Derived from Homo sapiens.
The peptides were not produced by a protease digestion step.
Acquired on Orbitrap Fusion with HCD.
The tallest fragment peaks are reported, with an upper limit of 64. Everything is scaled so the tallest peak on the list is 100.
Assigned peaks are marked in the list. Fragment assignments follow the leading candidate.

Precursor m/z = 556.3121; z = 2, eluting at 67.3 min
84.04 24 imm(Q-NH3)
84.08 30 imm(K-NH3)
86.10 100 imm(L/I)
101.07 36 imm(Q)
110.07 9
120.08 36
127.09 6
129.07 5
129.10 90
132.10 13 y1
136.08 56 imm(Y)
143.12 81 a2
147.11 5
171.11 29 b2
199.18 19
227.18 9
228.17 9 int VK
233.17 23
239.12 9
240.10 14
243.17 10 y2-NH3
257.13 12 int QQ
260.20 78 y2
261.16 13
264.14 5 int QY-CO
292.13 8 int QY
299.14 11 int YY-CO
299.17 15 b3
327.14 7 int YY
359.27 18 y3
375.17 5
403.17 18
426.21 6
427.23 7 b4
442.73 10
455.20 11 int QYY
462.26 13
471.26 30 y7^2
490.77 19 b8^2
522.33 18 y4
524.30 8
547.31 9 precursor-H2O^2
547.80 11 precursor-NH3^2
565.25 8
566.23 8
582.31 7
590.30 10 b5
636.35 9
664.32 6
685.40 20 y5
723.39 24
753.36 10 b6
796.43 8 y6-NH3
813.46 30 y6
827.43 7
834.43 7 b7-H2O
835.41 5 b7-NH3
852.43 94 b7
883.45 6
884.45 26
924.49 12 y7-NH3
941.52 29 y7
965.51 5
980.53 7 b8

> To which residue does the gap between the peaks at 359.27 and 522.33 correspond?
The difference is 163.06, which corresponds to tyrosine (Y), residue mass 163.06.

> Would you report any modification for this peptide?
Modifications to report: none.

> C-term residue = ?
The residue is leucine or isoleucine (L/I).

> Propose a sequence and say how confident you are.
GLQQYYVKL
Confidence: near certain, 99%

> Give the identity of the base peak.
Ion: imm(L/I). m/z: 86.10. Corresponds to the immonium ion of leucine or isoleucine.

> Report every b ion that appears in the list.
b2, b3, b4, b5, b6, b7 and b8.